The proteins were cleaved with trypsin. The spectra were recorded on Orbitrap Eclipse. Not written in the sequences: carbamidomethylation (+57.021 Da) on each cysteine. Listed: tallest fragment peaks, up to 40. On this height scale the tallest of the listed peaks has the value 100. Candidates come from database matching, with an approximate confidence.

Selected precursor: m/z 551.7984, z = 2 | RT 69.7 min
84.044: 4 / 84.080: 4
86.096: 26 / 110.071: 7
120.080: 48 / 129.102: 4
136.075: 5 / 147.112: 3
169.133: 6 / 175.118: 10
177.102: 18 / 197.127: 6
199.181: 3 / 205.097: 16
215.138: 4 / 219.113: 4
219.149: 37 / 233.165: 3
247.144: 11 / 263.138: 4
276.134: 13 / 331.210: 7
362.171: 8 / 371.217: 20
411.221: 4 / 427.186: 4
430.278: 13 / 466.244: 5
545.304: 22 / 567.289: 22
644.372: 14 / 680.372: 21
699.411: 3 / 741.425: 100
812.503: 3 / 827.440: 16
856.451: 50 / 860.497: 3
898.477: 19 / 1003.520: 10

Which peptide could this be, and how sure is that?
VFDPVDVVGR (confidence 99%)

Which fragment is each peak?
120.080: immonium F, 169.133: internal PV-CO, 175.118: y1, 197.127: internal PV, 219.149: a2, 247.144: b2, 331.210: y3, 362.171: b3, 371.217: y7++, 411.221: internal PVDV, 427.186: internal DPVD, 430.278: y4, 545.304: y5, 644.372: y6, 741.425: y7, 856.451: y8, 1003.520: y9
Probably co-isolated: GFAFITYQR, 2+, precursor 551.79. Ions: 205.097: b2, 276.134: b3, 466.244: y3, 567.289: y4, 680.372: y5, 827.440: y6, 898.477: y7